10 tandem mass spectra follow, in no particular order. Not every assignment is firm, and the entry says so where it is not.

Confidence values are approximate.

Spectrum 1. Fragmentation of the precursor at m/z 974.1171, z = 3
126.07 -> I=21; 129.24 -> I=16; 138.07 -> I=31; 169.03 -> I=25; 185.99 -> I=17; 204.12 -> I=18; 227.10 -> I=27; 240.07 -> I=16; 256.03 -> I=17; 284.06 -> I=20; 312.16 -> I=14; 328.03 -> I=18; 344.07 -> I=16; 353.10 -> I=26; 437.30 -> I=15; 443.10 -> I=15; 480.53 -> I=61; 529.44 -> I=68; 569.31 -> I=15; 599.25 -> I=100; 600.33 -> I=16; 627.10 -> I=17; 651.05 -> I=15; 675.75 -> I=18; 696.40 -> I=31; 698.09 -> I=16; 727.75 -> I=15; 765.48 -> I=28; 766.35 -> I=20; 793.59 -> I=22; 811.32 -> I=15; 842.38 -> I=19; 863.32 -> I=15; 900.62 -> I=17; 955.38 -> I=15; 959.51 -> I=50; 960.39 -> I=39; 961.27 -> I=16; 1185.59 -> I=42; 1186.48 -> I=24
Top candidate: unassigned
Neutral mass: 2919.329 Da

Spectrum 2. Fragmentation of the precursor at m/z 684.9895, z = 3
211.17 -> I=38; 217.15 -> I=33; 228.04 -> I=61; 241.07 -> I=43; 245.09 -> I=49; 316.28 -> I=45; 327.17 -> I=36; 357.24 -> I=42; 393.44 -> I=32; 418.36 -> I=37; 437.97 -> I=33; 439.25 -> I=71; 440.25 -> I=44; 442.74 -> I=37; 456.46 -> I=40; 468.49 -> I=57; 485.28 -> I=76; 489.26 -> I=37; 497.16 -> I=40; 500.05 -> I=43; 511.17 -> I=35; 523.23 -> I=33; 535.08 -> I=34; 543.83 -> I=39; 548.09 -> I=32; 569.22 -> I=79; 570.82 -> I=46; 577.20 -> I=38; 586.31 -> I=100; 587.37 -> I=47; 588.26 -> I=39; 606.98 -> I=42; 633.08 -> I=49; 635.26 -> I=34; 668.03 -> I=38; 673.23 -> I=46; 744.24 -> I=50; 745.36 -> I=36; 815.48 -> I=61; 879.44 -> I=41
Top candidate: RPVSFPET[Phospho]PFAASPAGADR - 95%
Protein: Signal-induced proliferation-associated 1-like protein 3 (Sipa1l3, G3X9J0)
Residues: 1126-1144
Organism: Mus musculus
Neutral mass: 2051.947 Da
Order not fixed by the main ion series: R1-F10, G16-R19
Peak assignments:
211.17 -> I=38 <?>; 217.15 -> I=33 <?>; 228.04 -> I=61 <?>; 241.07 -> I=43 <?>; 245.09 -> I=49 <?>; 316.28 -> I=45 <?>; 327.17 -> I=36 <?>; 357.24 -> I=42 <?>; 393.44 -> I=32 <?>; 418.36 -> I=37 <y4>; 437.97 -> I=33 <?>; 439.25 -> I=71 <?>; 440.25 -> I=44 <?>; 442.74 -> I=37 <?>; 456.46 -> I=40 <?>; 468.49 -> I=57 <?>; 485.28 -> I=76 <?>; 489.26 -> I=37 <y5>; 497.16 -> I=40 <?>; 500.05 -> I=43 <?>; 511.17 -> I=35 <?>; 523.23 -> I=33 <?>; 535.08 -> I=34 <?>; 543.83 -> I=39 <?>; 548.09 -> I=32 <?>; 569.22 -> I=79 <?>; 570.82 -> I=46 <b10-H3PO4++>; 577.20 -> I=38 <?>; 586.31 -> I=100 <y6>; 587.37 -> I=47 <?>; 588.26 -> I=39 <?>; 606.98 -> I=42 <?>; 633.08 -> I=49 <?>; 635.26 -> I=34 <?>; 668.03 -> I=38 <?>; 673.23 -> I=46 <y7>; 744.24 -> I=50 <y8>; 745.36 -> I=36 <?>; 815.48 -> I=61 <y9>; 879.44 -> I=41 <?>

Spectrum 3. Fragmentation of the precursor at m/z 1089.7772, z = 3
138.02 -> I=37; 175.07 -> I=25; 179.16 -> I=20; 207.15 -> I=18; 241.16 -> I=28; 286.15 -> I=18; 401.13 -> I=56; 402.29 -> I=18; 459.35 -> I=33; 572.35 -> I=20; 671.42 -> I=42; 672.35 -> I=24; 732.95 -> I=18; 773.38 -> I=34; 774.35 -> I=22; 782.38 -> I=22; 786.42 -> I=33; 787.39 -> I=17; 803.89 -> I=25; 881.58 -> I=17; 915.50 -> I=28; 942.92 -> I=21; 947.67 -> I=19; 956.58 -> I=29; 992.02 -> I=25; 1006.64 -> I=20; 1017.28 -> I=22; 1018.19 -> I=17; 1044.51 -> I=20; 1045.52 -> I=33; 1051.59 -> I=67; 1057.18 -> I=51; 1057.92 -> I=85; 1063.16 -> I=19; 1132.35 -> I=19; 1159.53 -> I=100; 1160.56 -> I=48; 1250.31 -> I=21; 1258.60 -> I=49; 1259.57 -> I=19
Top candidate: REDKEDEDDEDDDVS[Phospho]HVDEEDVLGVQR - 99%
Protein: Peroxisomal membrane protein PEX14 (Pex14, Q9R0A0)
Residues: 320-346
Organism: Mus musculus
Neutral mass: 3266.310 Da
Order not fixed by the main ion series: R1-E2, K4-D6, E7-D8, E10-D13, V14-H16, G24-Q26
Peak assignments:
138.02 -> I=37 <?>; 175.07 -> I=25 <y1>; 179.16 -> I=20 <?>; 207.15 -> I=18 <?>; 241.16 -> I=28 <?>; 286.15 -> I=18 <b2>; 401.13 -> I=56 <b3>; 402.29 -> I=18 <?>; 459.35 -> I=33 <y4>; 572.35 -> I=20 <y5>; 671.42 -> I=42 <y6>; 672.35 -> I=24 <y6 13C>; 732.95 -> I=18 <y13-H3PO4++>; 773.38 -> I=34 <b6>; 774.35 -> I=22 <b6 13C>; 782.38 -> I=22 <?>; 786.42 -> I=33 <y7>; 787.39 -> I=17 <y7 13C>; 803.89 -> I=25 <b13++>; 881.58 -> I=17 <?>; 915.50 -> I=28 <y8>; 942.92 -> I=21 <?>; 947.67 -> I=19 <?>; 956.58 -> I=29 <?>; 992.02 -> I=25 <?>; 1006.64 -> I=20 <?>; 1017.28 -> I=22 <b8>; 1018.19 -> I=17 <b8 13C>; 1044.51 -> I=20 <y9>; 1045.52 -> I=33 <?>; 1051.59 -> I=67 <?>; 1057.18 -> I=51 <parent-H3PO4+++>; 1057.92 -> I=85 <?>; 1063.16 -> I=19 <?>; 1132.35 -> I=19 <b9>; 1159.53 -> I=100 <y10>; 1160.56 -> I=48 <y10 13C>; 1250.31 -> I=21 <b21-H3PO4++>; 1258.60 -> I=49 <y11>; 1259.57 -> I=19 <y11 13C>

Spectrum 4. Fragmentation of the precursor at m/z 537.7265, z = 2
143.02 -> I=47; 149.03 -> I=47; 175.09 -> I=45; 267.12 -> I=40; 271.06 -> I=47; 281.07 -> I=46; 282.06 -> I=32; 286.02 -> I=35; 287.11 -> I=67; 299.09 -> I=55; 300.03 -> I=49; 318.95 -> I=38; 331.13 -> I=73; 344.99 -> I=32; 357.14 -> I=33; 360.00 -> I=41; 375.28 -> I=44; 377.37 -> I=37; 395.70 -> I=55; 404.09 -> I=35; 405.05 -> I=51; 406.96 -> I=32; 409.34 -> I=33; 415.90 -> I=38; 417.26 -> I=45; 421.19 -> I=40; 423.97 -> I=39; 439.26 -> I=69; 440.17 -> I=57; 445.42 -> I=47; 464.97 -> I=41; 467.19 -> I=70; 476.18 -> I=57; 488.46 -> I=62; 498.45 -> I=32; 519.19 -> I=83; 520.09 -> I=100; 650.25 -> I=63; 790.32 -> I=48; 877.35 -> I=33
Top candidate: VSS[Phospho]ASSTAER - 80%; else VS[Phospho]SASSTAER - 15%
The fragments leave the site open.
Protein: Afadin (Afdn, Q9QZQ1)
Residues: 560-569
Organism: Mus musculus
Neutral mass: 1073.438 Da
Peak assignments (first sequence):
143.02 -> I=47 <?>; 149.03 -> I=47 <?>; 175.09 -> I=45 <y1>; 267.12 -> I=40 <?>; 271.06 -> I=47 <?>; 281.07 -> I=46 <?>; 282.06 -> I=32 <?>; 286.02 -> I=35 <?>; 287.11 -> I=67 <?>; 299.09 -> I=55 <?>; 300.03 -> I=49 <?>; 318.95 -> I=38 <?>; 331.13 -> I=73 <?>; 344.99 -> I=32 <?>; 357.14 -> I=33 <?>; 360.00 -> I=41 <?>; 375.28 -> I=44 <y3>; 377.37 -> I=37 <?>; 395.70 -> I=55 <?>; 404.09 -> I=35 <?>; 405.05 -> I=51 <?>; 406.96 -> I=32 <?>; 409.34 -> I=33 <?>; 415.90 -> I=38 <?>; 417.26 -> I=45 <?>; 421.19 -> I=40 <?>; 423.97 -> I=39 <?>; 439.26 -> I=69 <?>; 440.17 -> I=57 <?>; 445.42 -> I=47 <?>; 464.97 -> I=41 <?>; 467.19 -> I=70 <?>; 476.18 -> I=57 <y4>; 488.46 -> I=62 <?>; 498.45 -> I=32 <?>; 519.19 -> I=83 <?>; 520.09 -> I=100 <?>; 650.25 -> I=63 <y6>; 790.32 -> I=48 <y8-H3PO4>; 877.35 -> I=33 <y9-H3PO4>

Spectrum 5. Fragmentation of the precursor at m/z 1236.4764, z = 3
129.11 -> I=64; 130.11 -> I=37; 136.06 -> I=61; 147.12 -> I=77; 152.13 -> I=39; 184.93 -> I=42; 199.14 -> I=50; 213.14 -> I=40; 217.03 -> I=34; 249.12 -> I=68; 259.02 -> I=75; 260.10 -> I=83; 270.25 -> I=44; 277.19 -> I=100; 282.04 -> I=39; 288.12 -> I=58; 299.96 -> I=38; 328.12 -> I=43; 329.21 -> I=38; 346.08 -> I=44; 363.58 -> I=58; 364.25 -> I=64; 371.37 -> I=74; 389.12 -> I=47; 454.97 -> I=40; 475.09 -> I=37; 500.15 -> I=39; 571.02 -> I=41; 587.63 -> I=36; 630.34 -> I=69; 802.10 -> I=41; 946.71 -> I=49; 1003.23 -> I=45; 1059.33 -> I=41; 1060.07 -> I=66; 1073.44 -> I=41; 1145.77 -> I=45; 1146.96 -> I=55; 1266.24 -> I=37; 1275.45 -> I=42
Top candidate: not identified
Neutral mass: 3706.407 Da

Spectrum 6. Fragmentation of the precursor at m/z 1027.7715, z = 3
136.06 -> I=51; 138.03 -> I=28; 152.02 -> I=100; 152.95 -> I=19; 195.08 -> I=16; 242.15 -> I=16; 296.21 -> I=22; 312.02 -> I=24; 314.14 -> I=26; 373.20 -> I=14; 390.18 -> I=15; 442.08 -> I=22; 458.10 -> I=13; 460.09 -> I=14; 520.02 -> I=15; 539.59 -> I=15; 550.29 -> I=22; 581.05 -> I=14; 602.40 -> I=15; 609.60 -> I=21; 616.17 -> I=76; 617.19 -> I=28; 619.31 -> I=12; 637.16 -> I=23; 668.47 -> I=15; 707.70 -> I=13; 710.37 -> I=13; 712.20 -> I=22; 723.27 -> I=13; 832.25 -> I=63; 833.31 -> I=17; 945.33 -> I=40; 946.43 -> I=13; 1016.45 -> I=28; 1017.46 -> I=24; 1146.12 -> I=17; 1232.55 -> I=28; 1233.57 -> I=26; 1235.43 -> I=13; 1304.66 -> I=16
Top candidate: not identified
Neutral mass: 3080.293 Da

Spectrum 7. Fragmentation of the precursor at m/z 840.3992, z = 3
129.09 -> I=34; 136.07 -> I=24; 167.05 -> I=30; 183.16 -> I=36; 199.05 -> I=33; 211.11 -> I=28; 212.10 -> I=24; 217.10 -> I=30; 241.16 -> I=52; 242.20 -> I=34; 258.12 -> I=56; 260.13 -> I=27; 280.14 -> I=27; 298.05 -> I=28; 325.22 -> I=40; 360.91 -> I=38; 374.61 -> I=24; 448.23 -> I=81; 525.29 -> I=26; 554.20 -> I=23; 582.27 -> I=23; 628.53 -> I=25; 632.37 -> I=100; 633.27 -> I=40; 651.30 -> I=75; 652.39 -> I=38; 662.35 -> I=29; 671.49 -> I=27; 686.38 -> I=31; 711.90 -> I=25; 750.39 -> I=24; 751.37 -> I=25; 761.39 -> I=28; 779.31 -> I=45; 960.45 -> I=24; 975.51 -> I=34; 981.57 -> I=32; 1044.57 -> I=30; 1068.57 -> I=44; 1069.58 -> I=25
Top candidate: TRPGAVS[Phospho]PLNS[Phospho]PLSTTFPSPFGK with an M+1 precursor - 95%
Protein: Triple functional domain protein (Trio, Q0KL02)
Residues: 2452-2474
Organism: Mus musculus
Neutral mass: 2518.176 Da (M+1 peak)
Order not fixed by the main ion series: T1-R2, P3-L13, P18-S19, P20-K23
Peak assignments:
129.09 -> I=34 <y1-H2O>; 136.07 -> I=24 <?>; 167.05 -> I=30 <?>; 183.16 -> I=36 <?>; 199.05 -> I=33 <?>; 211.11 -> I=28 <?>; 212.10 -> I=24 <?>; 217.10 -> I=30 <?>; 241.16 -> I=52 <b2-NH3>; 242.20 -> I=34 <?>; 258.12 -> I=56 <b2>; 260.13 -> I=27 <?>; 280.14 -> I=27 <?>; 298.05 -> I=28 <?>; 325.22 -> I=40 <?>; 360.91 -> I=38 <?>; 374.61 -> I=24 <b8-H3PO4++>; 448.23 -> I=81 <y4>; 525.29 -> I=26 <?>; 554.20 -> I=23 <?>; 582.27 -> I=23 <b6 or y11-H2O++>; 628.53 -> I=25 <?>; 632.37 -> I=100 <y6>; 633.27 -> I=40 <y6 13C>; 651.30 -> I=75 <b7-H3PO4>; 652.39 -> I=38 <b7-H3PO4 13C>; 662.35 -> I=29 <?>; 671.49 -> I=27 <?>; 686.38 -> I=31 <?>; 711.90 -> I=25 <?>; 750.39 -> I=24 <?>; 751.37 -> I=25 <?>; 761.39 -> I=28 <y7-H2O>; 779.31 -> I=45 <y7>; 960.45 -> I=24 <?>; 975.51 -> I=34 <b10-H3PO4>; 981.57 -> I=32 <y9>; 1044.57 -> I=30 <?>; 1068.57 -> I=44 <y10>; 1069.58 -> I=25 <y10 13C>

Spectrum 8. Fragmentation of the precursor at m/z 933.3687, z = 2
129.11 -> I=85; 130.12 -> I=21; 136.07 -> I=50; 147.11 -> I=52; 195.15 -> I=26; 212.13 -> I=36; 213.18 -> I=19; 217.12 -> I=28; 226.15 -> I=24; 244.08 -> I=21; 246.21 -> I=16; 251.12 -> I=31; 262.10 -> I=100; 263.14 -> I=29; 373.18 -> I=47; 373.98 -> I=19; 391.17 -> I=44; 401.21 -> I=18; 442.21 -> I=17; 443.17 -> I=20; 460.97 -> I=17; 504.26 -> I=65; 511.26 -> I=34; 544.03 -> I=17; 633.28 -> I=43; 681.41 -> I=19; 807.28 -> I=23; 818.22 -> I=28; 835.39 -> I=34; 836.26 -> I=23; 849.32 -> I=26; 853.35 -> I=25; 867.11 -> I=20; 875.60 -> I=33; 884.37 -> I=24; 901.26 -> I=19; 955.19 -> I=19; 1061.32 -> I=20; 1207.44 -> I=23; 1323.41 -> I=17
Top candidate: KTS[Phospho]FDENDSEELEDK - 75%; else KT[Phospho]SFDENDSEELEDK - 20%
The fragments leave the site open.
Protein: Eukaryotic translation initiation factor 5B (Eif5b, Q05D44)
Residues: 106-120
Organism: Mus musculus
Neutral mass: 1864.723 Da
Peak assignments (first sequence):
129.11 -> I=85 <y1-H2O>; 130.12 -> I=21 <?>; 136.07 -> I=50 <?>; 147.11 -> I=52 <y1>; 195.15 -> I=26 <?>; 212.13 -> I=36 <b2-H2O>; 213.18 -> I=19 <?>; 217.12 -> I=28 <?>; 226.15 -> I=24 <?>; 244.08 -> I=21 <y2-H2O>; 246.21 -> I=16 <?>; 251.12 -> I=31 <?>; 262.10 -> I=100 <y2>; 263.14 -> I=29 <?>; 373.18 -> I=47 <y3-H2O>; 373.98 -> I=19 <?>; 391.17 -> I=44 <y3>; 401.21 -> I=18 <?>; 442.21 -> I=17 <?>; 443.17 -> I=20 <?>; 460.97 -> I=17 <?>; 504.26 -> I=65 <y4>; 511.26 -> I=34 <?>; 544.03 -> I=17 <?>; 633.28 -> I=43 <y5>; 681.41 -> I=19 <?>; 807.28 -> I=23 <?>; 818.22 -> I=28 <?>; 835.39 -> I=34 <?>; 836.26 -> I=23 <?>; 849.32 -> I=26 <y7>; 853.35 -> I=25 <?>; 867.11 -> I=20 <?>; 875.60 -> I=33 <?>; 884.37 -> I=24 <?>; 901.26 -> I=19 <?>; 955.19 -> I=19 <?>; 1061.32 -> I=20 <y9-NH3>; 1207.44 -> I=23 <y10>; 1323.41 -> I=17 <?>

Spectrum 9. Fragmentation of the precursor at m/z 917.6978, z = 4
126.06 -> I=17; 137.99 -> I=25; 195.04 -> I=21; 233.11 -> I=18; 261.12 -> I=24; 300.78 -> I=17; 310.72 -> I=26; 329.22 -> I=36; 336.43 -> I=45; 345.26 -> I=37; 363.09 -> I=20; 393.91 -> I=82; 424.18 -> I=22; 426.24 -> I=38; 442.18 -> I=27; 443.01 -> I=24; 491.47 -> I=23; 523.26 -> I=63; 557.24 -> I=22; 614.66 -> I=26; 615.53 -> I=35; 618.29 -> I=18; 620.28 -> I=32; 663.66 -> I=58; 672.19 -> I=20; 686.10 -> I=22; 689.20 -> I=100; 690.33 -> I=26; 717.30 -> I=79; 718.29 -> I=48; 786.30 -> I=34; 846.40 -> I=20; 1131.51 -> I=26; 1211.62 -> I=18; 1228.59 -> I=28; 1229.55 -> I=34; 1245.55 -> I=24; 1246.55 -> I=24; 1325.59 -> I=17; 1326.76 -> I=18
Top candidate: none found
Neutral mass: 3666.762 Da

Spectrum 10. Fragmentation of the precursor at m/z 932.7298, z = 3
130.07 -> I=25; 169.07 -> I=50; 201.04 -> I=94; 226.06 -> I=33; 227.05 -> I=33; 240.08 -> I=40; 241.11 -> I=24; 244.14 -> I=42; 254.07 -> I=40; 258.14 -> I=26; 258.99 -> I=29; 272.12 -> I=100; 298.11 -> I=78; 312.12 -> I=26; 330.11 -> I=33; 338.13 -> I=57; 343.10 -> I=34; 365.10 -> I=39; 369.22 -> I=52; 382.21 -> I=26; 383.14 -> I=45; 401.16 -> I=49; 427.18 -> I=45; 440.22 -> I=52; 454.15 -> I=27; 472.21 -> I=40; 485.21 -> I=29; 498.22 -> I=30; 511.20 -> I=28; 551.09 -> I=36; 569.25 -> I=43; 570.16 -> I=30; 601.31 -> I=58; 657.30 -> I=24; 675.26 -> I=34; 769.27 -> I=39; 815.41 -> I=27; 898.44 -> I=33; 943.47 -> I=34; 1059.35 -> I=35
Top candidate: no reliable match
Neutral mass: 2795.168 Da

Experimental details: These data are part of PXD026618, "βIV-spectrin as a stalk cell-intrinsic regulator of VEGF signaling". Material from Mus musculus was analysed. Acquisition instrument: Orbitrap Fusion Lumos. Low-resolution MS/MS; allow 0.5 m/z on fragment masses.